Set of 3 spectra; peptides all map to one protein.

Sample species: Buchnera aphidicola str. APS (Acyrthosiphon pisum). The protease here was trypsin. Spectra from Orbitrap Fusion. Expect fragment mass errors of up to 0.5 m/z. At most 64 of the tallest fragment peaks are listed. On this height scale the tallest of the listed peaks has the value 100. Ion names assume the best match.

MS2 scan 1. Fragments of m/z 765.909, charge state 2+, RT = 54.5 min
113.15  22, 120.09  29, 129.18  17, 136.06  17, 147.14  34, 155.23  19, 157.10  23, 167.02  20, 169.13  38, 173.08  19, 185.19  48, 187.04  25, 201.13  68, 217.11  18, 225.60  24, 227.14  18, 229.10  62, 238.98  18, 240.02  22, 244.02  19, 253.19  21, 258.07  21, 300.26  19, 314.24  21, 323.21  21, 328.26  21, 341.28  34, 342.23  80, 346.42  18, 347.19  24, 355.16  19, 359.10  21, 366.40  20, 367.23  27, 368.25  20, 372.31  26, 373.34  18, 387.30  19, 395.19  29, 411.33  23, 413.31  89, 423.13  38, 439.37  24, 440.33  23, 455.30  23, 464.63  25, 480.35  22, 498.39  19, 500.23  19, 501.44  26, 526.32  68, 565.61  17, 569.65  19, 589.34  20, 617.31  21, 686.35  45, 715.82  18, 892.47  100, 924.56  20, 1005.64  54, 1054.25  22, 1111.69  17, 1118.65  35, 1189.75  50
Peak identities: 147.14 -> y1 +K; 347.19 -> y3 +AE; 589.34 -> y5 +EL; 892.47 -> y8 +GMD; 1005.64 -> y9 +L; 1118.65 -> y10 +I; 1189.75 -> y11 +A; 229.10 -> b2 +DI; 342.23 -> b3 +I; 413.31 -> b4 +A; 526.32 -> b5 +I; 129.18 -> y1-H2O; 686.35 -> y6-H2O; 395.19 -> b4-H2O; 924.56 -> b9-H2O; 201.13 -> a2; 314.24 -> a3; 498.39 -> a5
What it could be:
1) DIIAILGMDELAEK (confidence 99%)

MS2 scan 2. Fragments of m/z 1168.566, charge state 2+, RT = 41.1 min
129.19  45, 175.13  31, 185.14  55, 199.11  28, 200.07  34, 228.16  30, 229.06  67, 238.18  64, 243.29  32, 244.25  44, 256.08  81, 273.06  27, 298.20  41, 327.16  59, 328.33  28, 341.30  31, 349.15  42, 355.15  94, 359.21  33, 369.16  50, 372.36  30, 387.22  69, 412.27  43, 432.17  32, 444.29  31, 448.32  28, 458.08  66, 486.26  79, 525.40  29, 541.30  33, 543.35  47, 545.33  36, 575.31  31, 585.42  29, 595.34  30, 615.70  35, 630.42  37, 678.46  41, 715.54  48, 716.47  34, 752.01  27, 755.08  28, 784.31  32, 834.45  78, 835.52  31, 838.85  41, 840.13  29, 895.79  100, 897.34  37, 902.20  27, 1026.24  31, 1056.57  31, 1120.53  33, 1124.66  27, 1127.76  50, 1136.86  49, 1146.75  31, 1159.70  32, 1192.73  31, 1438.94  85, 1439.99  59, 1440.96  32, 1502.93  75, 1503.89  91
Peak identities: 175.13 -> y1 +R; 432.17 -> y3 +QE; 545.33 -> y4 +L; 715.54 -> y6 +GL; 1120.53 -> y9 +EEM[+15.9949]; 1502.93 -> y13; 752.01 -> y13^2+; 229.06 -> b2 +MP; 387.22 -> b4 +SA; 486.26 -> b5 +V; 543.35 -> b6 +G; 834.45 -> b8 +YQ; 298.20 -> b3-H2O; 525.40 -> b6-H2O; 359.21 -> a4; 1159.70 -> p-H2O^2+; 835.52 -> b8 isotope
What it could be:
1) MPSAVGYQPTLAEEM[+15.9949]GLLQER (confidence 99%)

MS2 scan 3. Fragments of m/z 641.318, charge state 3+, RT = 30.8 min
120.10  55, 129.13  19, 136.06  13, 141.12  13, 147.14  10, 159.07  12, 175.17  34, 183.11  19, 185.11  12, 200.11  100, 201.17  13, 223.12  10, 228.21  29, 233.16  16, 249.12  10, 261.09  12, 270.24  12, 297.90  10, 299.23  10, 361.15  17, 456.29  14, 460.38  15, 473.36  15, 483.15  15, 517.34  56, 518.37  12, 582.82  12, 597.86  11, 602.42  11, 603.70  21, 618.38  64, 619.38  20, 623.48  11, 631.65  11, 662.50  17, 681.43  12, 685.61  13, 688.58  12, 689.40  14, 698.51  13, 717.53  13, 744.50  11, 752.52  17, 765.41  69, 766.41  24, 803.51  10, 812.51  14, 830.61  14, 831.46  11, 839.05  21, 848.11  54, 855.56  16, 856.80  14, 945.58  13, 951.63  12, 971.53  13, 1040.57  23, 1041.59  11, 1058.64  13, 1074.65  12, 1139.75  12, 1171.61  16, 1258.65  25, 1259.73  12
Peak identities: 175.17 -> y1 +R; 361.15 -> y3 +GE; 460.38 -> y4 +V; 517.34 -> y5 +G; 618.38 -> y6 +T; 765.41 -> y7 +F; 951.63 -> y9 +SV; 1171.61 -> y11 +GY; 1258.65 -> y12 +S; 698.51 -> y13^2+ +H; 812.51 -> y15^2+ +VE; 848.11 -> y16^2+ +A; 603.70 -> y17^3+ +I; 228.21 -> b2 +NI; 299.23 -> b3 +A; 971.53 -> b9; 1058.64 -> b10 +S; 1040.57 -> b10-H2O; 200.11 -> a2; 120.10 -> Imm-F; 136.06 -> Imm-Y; 518.37 -> y5 isotope; 619.38 -> y6 isotope; 766.41 -> y7 isotope; 1041.59 -> b10-H2O isotope; 1259.73 -> y12 isotope
What it could be:
1) NIAVEHSGYSVFTGVGER (confidence 99%)

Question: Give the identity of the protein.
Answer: ATP synthase subunit beta (atpD, P57124).

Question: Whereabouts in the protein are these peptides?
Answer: NIAVEHSGYSVFTGVGER (171-188), MPSAVGYQPTLAEEMGLLQER (267-287), DIIAILGMDELAEK (378-391).

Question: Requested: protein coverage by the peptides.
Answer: 53 of 465 residues covered (11%).